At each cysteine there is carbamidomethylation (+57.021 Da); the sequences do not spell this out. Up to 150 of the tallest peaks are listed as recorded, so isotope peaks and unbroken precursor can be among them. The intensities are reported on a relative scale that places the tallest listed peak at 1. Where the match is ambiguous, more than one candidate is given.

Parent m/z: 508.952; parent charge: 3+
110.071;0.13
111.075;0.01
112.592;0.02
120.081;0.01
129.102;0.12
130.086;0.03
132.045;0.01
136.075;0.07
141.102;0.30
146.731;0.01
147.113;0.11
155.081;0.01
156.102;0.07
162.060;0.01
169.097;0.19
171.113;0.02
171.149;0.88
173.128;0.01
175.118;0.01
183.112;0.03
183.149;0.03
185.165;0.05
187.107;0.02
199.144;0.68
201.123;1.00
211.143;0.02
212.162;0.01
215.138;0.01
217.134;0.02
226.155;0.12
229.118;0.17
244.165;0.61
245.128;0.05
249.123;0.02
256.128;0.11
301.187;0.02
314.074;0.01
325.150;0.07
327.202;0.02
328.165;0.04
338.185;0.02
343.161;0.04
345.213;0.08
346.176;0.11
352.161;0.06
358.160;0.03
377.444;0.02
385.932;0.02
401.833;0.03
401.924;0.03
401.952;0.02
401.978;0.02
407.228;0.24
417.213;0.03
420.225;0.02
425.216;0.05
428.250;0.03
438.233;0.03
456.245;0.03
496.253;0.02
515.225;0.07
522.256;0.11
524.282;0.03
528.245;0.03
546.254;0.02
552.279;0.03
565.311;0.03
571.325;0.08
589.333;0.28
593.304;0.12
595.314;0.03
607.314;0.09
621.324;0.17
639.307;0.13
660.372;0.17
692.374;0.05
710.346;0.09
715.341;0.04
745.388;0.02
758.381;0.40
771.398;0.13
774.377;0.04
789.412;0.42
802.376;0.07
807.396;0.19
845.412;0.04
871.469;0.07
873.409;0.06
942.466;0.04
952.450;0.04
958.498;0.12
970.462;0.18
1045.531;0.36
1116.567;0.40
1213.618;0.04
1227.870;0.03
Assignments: y(1) +K 147.113, y(2) +P 244.165, y(3) +Y 407.228, y(4) +D 522.256, y(5) +V 621.324, y(6) +H 758.381, y(7) +L 871.469, y(8) +S 958.498, y(9) +S 1045.531, y(10) +A 1116.567, y(11) +P 1213.618, y(11)^2 607.314, b(2) +VV 199.144, y(1)-H2O 129.102, y(1)-NH3 130.086, y(2)-H2O 226.155, a(2) 171.149, internal-PA-CO 141.102, internal-PA 169.097, internal-SL-CO 173.128, internal-SL-H2O 183.112, internal-IP-CO 183.149, internal-SL 201.123, internal-IP 211.143, internal-PAS 256.128, internal-SLH 338.185, internal-PASS 343.161, internal-HVD 352.161, internal-SSLH 425.216, internal-PASSL 456.245, internal-HVDY 515.225, internal-PASSLH 593.304, H immonium 110.071, Y immonium 136.075, H immonium 13C 111.075
Proposed peptide: VVIPASSLHVDYPK
Probability: 99%
Monoisotopic mass: 1523.8348 Da | Intensity explained: 66% | Cleavages seen: 12 of 13 | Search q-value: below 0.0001 | Source protein: ATP synthase-coupling factor 6, mitochondrial (A0A3Q0KUT8) | Residues: 101-114 | Protein's organism: Schistosoma mansoni | Residues whose order the peaks leave open: none
Further peaks fit a co-eluting peptide: DIEAPFTPK (2+), giving b(2) 229.118, y(3) 345.213, b(3) 358.160, y(5) 589.333, y(6) 660.372, y(7) 789.412

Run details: The sample is from Schistosoma mansoni. For digestion, trypsin was used. MS instrument: Q Exactive HF.